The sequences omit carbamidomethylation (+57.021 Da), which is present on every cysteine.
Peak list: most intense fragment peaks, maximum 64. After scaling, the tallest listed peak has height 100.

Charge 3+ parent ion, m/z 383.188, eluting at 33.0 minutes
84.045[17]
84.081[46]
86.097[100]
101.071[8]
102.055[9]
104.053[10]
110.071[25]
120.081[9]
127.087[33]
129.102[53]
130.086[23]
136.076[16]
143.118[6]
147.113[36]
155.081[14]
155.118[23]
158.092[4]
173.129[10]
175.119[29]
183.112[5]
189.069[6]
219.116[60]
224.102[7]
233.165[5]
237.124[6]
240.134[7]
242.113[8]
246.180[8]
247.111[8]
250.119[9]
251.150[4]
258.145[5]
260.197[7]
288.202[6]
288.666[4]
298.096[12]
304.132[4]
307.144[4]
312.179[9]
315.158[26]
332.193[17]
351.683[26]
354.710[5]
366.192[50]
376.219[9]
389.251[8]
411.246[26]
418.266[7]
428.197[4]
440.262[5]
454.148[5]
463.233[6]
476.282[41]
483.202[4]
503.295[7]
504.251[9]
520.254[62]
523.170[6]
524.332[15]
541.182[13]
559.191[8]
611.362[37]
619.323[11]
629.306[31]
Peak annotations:
| m/z | ion |
|---|---|
| 86.097 | immonium L/I |
| 110.071 | immonium H |
| 158.092 | y1-NH3 |
| 175.119 | y1 |
| 288.202 | y2 |
| 298.096 | b2 |
| 389.251 | y3 |
| 454.148 | b4-H2O |
| 476.282 | y4 |
| 541.182 | b5-H2O |
| 559.191 | b5 |
Shortlist:
  HCSSSISTIR (99%)
Mods: only the fixed ones
Elemental formula: C45H78N16O17S
Calculated monoisotopic mass: 1146.5452 Da
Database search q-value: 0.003
From protein: Dedicator of cytokinesis protein 7 (Dock7, Q8R1A4)
Protein positions: 1550-1559
Species: Mus musculus
Precursor neutral mass: 1146.542 Da

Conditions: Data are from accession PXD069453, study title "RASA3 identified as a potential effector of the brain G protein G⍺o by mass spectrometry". The sample under study is from Mus musculus. Experimental condition: material: whole brain lysate immunoprecipitate; treatment: control IgG IP; extract: gel plug in-gel tryptic digest. Protein digestion was performed with trypsin. Fragmentation by HCD; spectra measured on Q Exactive Plus.